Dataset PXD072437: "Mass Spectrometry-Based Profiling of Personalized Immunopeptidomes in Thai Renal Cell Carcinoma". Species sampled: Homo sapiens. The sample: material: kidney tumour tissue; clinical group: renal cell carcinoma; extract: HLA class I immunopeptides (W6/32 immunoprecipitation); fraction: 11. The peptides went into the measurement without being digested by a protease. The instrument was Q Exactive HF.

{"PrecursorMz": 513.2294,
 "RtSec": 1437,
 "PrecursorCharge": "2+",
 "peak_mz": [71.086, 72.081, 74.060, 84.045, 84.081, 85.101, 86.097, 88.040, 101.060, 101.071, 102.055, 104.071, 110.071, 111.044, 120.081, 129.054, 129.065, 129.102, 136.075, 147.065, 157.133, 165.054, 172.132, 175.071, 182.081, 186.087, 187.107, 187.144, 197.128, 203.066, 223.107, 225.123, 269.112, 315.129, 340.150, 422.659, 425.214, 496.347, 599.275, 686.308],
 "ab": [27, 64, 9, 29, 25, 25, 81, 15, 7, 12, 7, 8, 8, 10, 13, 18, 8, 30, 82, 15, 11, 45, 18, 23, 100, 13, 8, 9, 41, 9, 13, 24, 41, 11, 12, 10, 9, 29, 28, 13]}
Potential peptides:
#1 [Gln->pyro-Glu]-QLDSSSSRY, probability 99%
Chemical formula: C42H64N12O18 | Calculated mass: 1024.4462 Da | Intensity explained: 50% | Cleavages seen: 5 of 8 | From protein: Conserved oligomeric Golgi complex subunit 1 (COG1, Q8WTW3) | Organism: Homo sapiens | Neutral mass: 1024.444 Da | Residues whose order the peaks leave open: Q1-L2, S7-R8
Interpreted peaks: a1 at 84.05, imm(L/I) at 86.10, imm(D) at 88.04, imm(Q) at 101.07, imm(Y) at 136.08, int. SS at 175.07, y1 at 182.08, a2 at 197.13, int. DS at 203.07, b2 at 225.12, b3 at 340.15, y3 at 425.21, y5 at 599.28, y6 at 686.31